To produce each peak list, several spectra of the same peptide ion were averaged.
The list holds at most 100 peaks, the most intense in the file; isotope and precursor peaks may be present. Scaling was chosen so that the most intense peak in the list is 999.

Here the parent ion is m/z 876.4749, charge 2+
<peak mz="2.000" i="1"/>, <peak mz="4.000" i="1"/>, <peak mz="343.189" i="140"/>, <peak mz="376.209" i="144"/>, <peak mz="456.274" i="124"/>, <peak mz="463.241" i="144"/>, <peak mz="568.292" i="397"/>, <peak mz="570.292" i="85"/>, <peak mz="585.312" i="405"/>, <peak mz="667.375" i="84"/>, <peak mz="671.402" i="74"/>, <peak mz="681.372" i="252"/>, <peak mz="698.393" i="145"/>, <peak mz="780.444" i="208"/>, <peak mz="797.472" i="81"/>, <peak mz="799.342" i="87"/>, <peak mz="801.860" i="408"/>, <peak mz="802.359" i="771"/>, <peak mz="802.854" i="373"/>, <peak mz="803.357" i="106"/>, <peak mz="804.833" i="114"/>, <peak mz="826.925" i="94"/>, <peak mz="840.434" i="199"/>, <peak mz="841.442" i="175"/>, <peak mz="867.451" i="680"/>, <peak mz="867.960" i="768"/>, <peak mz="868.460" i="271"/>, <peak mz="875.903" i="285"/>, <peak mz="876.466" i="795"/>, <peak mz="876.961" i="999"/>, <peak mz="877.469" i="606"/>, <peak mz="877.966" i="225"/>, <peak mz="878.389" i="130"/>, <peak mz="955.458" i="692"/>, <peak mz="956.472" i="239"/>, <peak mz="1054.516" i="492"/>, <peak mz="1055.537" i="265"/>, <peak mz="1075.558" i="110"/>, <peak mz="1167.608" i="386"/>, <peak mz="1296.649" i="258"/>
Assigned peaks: 343.189 [b3+]; 376.209 [y4+]; 456.274 [b4+]; 463.241 [y5+]; 568.292 [b5-NH3+]; 585.312 [b5+]; 681.372 [b6-NH3+]; 698.393 [b6+]; 780.444 [b7-NH3+]; 797.472 [b7+]; 840.434 [y8+]; 841.442 [y8+ M+1]; 867.451 [parent-H2O++]; 867.960 [parent-H2O++ M+1]; 868.460 [parent-H2O++ M+2]; 876.466 [parent++]; 876.961 [parent++ M+1]; 877.469 [parent++ M+2]; 877.966 [parent++ M+3]; 955.458 [y9+]; 956.472 [y9+ M+1]; 1054.516 [y10+]; 1055.537 [y10+ M+1]; 1075.558 [b9+]; 1167.608 [y11+]; 1296.649 [y12+]
ID: QTLLELVDYITSATGK
Confidence: secure
Modified residues: none
Molecular formula: C78H130N18O27
Backbone bonds with an ion: 9 of 15

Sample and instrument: The sample under study is from Zea mays. Tandem mass spectra were obtained by CID.